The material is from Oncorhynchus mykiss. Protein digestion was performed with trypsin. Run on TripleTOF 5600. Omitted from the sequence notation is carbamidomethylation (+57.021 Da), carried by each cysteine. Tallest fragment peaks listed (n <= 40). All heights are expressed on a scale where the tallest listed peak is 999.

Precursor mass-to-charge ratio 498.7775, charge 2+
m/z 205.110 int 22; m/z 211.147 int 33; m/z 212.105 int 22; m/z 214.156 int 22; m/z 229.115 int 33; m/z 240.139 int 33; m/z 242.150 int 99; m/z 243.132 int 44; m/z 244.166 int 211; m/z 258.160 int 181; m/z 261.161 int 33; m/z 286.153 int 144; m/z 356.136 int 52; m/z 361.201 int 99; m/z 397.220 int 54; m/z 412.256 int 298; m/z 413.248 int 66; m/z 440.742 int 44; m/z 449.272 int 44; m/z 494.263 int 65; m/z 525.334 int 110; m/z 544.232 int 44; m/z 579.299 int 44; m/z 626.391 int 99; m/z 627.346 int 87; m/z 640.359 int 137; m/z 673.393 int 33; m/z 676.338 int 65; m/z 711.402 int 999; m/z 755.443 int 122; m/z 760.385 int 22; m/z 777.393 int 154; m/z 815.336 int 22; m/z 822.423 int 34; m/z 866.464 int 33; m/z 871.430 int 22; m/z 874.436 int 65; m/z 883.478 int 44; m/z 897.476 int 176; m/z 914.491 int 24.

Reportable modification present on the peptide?
None to report.

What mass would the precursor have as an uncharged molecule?
Neutral mass = 2 × (m/z − 1.00728) = 995.540 Da.

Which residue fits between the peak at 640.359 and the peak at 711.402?
Measured gap 71.043 versus residue mass 71.037: a match to alanine (A).

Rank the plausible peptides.
VWADIPAPK - near certain

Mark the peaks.
244.166: y2
412.256: y4
525.334: y5
640.359: y6
711.402: y7
897.476: y8
286.153: b2
258.160: a2
229.115: internal-DI

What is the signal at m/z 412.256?
The identity of the m/z 412.256 peak is y4: the last 4 residues (PAPK), charge 1+.

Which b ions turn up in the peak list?
b2.

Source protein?
Alpha-aminoadipic semialdehyde dehydrogenase (A0A8C7W4D8), residues 136 to 144; the same sequence is also encoded elsewhere (other genes: 10).